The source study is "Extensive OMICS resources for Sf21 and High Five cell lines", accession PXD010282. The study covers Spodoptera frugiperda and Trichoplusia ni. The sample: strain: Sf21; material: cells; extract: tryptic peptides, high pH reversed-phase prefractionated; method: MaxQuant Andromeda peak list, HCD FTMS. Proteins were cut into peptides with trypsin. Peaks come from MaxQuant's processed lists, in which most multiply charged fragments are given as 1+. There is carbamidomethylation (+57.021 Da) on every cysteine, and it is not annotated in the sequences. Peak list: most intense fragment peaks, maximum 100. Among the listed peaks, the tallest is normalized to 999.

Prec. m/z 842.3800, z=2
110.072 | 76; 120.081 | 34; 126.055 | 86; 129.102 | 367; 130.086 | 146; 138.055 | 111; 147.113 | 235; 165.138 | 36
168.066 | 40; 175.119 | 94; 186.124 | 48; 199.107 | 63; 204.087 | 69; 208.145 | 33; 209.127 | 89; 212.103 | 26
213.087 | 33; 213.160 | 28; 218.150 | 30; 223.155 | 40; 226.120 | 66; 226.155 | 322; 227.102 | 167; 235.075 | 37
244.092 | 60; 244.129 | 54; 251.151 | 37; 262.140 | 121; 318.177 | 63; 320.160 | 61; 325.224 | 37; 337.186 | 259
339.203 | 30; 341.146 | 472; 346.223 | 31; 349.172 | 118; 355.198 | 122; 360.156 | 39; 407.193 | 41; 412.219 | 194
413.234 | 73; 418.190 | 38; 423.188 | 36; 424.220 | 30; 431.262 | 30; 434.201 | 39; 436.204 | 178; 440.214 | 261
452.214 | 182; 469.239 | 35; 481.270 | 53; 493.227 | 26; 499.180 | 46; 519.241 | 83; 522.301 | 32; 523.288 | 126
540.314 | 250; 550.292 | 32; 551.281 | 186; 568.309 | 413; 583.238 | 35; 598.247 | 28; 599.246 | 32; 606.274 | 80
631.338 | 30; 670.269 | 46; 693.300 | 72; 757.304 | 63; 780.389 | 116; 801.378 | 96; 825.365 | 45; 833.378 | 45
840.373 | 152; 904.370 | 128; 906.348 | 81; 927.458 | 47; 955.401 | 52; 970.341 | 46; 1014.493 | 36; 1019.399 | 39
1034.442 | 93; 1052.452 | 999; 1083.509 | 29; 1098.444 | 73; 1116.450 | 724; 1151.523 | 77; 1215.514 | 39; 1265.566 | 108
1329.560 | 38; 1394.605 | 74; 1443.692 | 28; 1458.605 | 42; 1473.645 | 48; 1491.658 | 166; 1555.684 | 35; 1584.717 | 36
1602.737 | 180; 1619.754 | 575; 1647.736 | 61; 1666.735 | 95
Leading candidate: KPENVPDFSSM[Oxidation]SSDK
Reliability: 0.99
Molecular formula: C70H110N18O28S; Intensity explained: 67%; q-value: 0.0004; Precursor neutral mass: 1682.745 Da
Peak identities: 120.081: Imm-F; 129.102: y1-H2O; 130.086: y1-NH3; 147.113: y1; 208.145: b2-H2O; 209.127: b2-NH3; 226.155: b2; 244.129: y2-H2O; 262.140: y2; 337.186: b3-H2O; 341.146: internal PEN; 349.172: y3; 355.198: b3; 360.156: internal PDF; 418.190: y4-H2O; 436.204: y4; 440.214: internal PENV; 452.214: b4-NH3; 469.239: b4; 519.241: y5-CH4SO; 540.314: a5; 551.281: b5-NH3; 568.309: b5; 583.238: y5; 606.274: y6-CH4SO; 670.269: y6; 693.300: y7-CH4SO; 757.304: y7; 780.389: b7; 833.378: precursor-H2O 2+; 840.373: y8-CH4SO; 904.370: y8; 927.458: b8; 955.401: y9-CH4SO; 1014.493: b9; 1019.399: y9; 1052.452: y10-CH4SO; 1083.509: b10-H2O; 1098.444: y10-H2O; 1116.450: y10; 1151.523: y11-CH4SO; 1215.514: y11; 1265.566: y12-CH4SO; 1329.560: y12; 1394.605: y13-CH4SO; 1458.605: y13; 1473.645: b14-CH4SO; 1491.658: y14-CH4SO